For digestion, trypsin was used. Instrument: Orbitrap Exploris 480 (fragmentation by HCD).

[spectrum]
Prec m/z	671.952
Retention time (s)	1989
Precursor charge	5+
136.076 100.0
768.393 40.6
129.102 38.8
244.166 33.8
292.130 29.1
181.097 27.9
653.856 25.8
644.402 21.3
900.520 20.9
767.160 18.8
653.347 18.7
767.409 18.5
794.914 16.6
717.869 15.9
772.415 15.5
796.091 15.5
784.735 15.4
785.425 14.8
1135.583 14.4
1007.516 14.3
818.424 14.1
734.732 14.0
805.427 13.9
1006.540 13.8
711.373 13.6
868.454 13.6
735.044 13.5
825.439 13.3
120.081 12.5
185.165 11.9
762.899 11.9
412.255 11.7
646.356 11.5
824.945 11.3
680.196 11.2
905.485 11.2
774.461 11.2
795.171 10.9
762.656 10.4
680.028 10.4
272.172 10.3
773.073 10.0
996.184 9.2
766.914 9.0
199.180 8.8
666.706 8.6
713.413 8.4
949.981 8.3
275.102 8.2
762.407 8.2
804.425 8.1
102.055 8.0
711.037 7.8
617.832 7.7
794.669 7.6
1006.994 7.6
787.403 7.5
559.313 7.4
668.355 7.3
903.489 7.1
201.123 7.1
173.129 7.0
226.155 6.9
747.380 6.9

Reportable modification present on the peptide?
No, there is none to report.

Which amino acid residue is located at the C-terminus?
Lysine, written K.

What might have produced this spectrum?
  YQEAAKLVTPNKNYSITEAVETMKSFPAPK - secure

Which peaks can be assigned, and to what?
Imm-Y	136.076
y14++	768.393
y1-H2O	129.102
y2	244.166
b2	292.130
y12++	653.347
y13++	717.869
y21+++	784.735
y10	1135.583
y22+++	818.424
y9	1006.540
y16++	868.454
Imm-F	120.081
y4	412.255
y6	646.356
y8	905.485
y17++	949.981
b2-NH3	275.102
b7	804.425
Imm-E	102.055
y11++	617.832
y18++	1006.994
b7-NH3	787.403
parent-H2O^5	668.355
b8	903.489
internal VT	201.123
internal VT-CO	173.129
y2-H2O	226.155

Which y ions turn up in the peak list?
y2, y4, y6, y8, y9, y10, y11, y12, y13, y14, y16, y17, y18, y21 and y22.

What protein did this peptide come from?
Large ribosomal subunit protein uL1 (rplA, B2UQY5), residues 9 to 38.

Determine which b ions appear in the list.
b2, b7 and b8.

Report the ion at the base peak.
The peak at m/z 136.076 comes from Imm-Y, that is, the immonium ion of tyrosine.